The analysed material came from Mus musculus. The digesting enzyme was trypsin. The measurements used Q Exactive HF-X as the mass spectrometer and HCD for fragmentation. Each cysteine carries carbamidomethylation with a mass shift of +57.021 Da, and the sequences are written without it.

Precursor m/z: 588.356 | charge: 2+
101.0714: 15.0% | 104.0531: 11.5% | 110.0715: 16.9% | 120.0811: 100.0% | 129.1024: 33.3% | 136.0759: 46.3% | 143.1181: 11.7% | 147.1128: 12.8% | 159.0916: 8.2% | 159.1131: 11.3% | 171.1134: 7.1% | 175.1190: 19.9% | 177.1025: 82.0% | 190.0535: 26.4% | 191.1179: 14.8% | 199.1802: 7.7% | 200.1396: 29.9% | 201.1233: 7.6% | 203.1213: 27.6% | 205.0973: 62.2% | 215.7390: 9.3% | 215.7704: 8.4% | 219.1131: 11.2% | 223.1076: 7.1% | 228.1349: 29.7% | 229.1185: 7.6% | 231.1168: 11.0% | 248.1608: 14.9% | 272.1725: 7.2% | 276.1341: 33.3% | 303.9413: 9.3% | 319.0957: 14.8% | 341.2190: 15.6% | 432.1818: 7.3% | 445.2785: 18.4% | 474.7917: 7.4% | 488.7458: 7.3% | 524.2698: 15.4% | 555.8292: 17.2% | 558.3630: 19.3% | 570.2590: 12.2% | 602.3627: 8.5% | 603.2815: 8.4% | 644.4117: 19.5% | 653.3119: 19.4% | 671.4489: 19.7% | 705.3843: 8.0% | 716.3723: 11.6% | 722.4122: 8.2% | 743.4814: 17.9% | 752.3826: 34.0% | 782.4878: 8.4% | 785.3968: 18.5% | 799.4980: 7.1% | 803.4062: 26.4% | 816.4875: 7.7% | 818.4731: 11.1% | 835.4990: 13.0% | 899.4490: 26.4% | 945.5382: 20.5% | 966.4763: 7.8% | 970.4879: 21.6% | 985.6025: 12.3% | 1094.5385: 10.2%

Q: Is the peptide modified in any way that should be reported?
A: No, nothing to report.

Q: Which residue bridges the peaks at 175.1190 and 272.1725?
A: The residue mass of proline (P) is 97.0528, which matches the gap of 97.0535.

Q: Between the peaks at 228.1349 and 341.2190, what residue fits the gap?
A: Spacing 113.0841 -> leucine or isoleucine (L/I), residue mass 113.0841.

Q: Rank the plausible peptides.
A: NLILFFRPR (confident, 99%)

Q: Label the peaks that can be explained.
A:
120.08: imm(F)
175.12: y1+
200.14: a2+
228.13: b2+
272.17: y2+
341.22: b3+
474.79: y7++
705.38: y5-NH3+
722.41: y5+
818.47: y6-NH3+
835.50: y6+
Further peaks fit a co-eluting peptide: GFAFVEFETK [z=2] - y1+ 147.11, b2+ 205.10, y2+ 248.16, b3+ 276.13, y4+ 524.27, y5+ 653.31, y6+ 752.38, y7+ 899.45, y8+ 970.49